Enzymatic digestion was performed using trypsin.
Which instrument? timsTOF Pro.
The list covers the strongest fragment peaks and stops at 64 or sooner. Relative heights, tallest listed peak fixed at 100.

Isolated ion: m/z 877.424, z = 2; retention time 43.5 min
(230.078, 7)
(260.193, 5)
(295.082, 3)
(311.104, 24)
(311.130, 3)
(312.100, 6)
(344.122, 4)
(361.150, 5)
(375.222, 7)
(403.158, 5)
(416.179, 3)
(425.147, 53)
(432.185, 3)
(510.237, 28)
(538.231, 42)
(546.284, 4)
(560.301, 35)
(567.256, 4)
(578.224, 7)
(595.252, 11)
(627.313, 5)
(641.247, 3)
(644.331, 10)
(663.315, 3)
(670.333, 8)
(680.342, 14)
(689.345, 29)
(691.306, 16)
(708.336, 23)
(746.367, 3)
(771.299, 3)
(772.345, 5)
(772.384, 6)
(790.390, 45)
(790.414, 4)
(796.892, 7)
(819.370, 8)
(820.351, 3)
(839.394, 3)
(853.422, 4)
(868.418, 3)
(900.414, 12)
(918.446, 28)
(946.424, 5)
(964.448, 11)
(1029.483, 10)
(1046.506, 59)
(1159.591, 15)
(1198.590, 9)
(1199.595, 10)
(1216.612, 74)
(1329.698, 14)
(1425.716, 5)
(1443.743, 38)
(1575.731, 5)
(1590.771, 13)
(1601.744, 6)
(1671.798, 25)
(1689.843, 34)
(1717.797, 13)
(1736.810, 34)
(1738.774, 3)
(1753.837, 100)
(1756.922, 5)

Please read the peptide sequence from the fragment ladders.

The precursor, m/z 877.424 with charge state 2+, has neutral mass 1752.833 Da.

For the y series, read from the C-terminus and start from water plus a proton (19.018):
y2 260.193: +241.175 = a gap that fits K + L/I (order open)
y3 375.222: +115.029 = D
y5 560.301: +185.079 = a gap that fits A + N, or G + Q (order open)
y6 689.345: +129.044 = E
y7 790.390: +101.045 = T
y8 918.446: +128.056 = Q
y9 1046.506: +128.060 = Q
y10 1159.591: +113.085 = L/I
y11 1216.612: +57.021 = G
y12 1329.698: +113.086 = L/I
y13 1443.743: +114.045 = N
y14 1590.771: +147.028 = M(+15.99)
From the last y ion to the whole peptide (MH+): 163.07 = Y

b ladder as read from the N-terminus, with a proton (1.007) as the base:
b2 311.104: +310.097 = a gap that fits M(+15.99) + Y (order open)
b3 425.147: +114.043 = N
b4 538.231: +113.084 = L/I
b5 595.252: +57.021 = G
b6 708.336: +113.084 = L/I
b8 964.448: +256.112 = a gap consistent with Q + Q

The steps fix YM[+15.9949]NLGLQQTE<185.079>D<241.175>, where a mass stands for residues that they leave open. Mass does not tell L from I, so L stands for either.

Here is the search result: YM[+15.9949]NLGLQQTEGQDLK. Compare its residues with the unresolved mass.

GQ weighs 185.080, for the gap of 185.079.
LK weighs 241.179, for the gap of 241.175.
Total: 1752.835 Da calculated, 1752.833 Da from the precursor.

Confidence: near certain, 99%
Assigned peaks:
y2: 260.193
b2: 311.104
b3-CH4SO: 361.150
y3: 375.222
internal-QTEG: 416.179
b3: 425.147
a4: 510.237
b4: 538.231
y5: 560.301
a5: 567.256
b5-NH3: 578.224
b5: 595.252
a6: 680.342
y6: 689.345
b6-NH3: 691.306
b6: 708.336
y7-H2O: 772.384
y7: 790.390
b7-NH3: 819.370
p-H2O 2+: 868.418
y8: 918.446
b8: 964.448
y9-NH3: 1029.483
y9: 1046.506
y10: 1159.591
y11-H2O: 1198.590
y11-NH3: 1199.595
y11: 1216.612
y12: 1329.698
y13-H2O: 1425.716
y13: 1443.743
y14: 1590.771
p: 1753.837